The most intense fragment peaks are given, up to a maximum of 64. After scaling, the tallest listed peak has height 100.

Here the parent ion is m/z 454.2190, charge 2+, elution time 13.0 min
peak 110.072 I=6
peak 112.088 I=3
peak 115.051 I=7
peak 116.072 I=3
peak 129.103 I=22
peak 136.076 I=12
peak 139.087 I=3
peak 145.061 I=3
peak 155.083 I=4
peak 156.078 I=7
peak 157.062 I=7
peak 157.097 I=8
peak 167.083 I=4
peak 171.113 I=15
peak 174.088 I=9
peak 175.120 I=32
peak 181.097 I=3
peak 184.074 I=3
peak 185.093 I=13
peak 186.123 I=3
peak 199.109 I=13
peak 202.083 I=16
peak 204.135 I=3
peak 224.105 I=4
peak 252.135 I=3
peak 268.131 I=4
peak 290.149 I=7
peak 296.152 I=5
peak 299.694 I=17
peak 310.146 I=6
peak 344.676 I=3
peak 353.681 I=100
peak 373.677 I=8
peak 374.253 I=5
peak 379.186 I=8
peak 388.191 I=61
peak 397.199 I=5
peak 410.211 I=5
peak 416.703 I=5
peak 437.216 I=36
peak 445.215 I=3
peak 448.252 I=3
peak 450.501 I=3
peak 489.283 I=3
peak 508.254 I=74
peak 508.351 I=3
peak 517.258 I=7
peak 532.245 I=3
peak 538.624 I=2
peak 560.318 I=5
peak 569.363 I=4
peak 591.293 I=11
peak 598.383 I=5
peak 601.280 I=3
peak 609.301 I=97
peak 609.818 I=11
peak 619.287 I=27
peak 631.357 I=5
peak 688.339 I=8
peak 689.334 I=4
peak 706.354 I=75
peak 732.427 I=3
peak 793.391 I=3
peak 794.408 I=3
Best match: GGSPTAFDR [secure, 99%]
Explained intensity: 74%
Backbone bonds with an ion: 7 of 8
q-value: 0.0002
Residues whose order the peaks leave open: none
Assignments: y1 = 175.120, y2 = 290.149, y3 = 437.216, y4 = 508.254, y5 = 609.301, y6 = 706.354, y6++ = 353.681, y7 = 793.391, y7++ = 397.199, b2 = 115.051, b3 = 202.083, y5-H2O = 591.293, y5-H2O++ = 296.152, y6-H2O = 688.339, y6-NH3 = 689.334, y6-H2O++ = 344.676, y7-H2O++ = 388.191, y8-H2O++ = 416.703, b3-H2O = 184.074, a3 = 174.088, precursor-H2O++ = 445.215, GS internal = 145.061, SP-CO internal = 157.097, SP-H2O internal = 167.083, PT-CO internal = 171.113, PT-H2O internal = 181.097, SP internal = 185.093, PT internal = 199.109, PTAFD internal = 532.245, Imm-R-NH3 = 112.088

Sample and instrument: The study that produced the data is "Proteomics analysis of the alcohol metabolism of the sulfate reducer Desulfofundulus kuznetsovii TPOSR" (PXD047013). Sample from Desulfofundulus sp. TPOSR. Recorded for this sample: strain: TPOSR (DSM 110707); genome: GCF_011393055.1; material: cells; treatment: lactate (20 mM) as electron donor; time: mid-exponential phase. Enzyme used for proteolysis: trypsin. Fragmentation was carried out by HCD, with Orbitrap Exploris 480 as the instrument.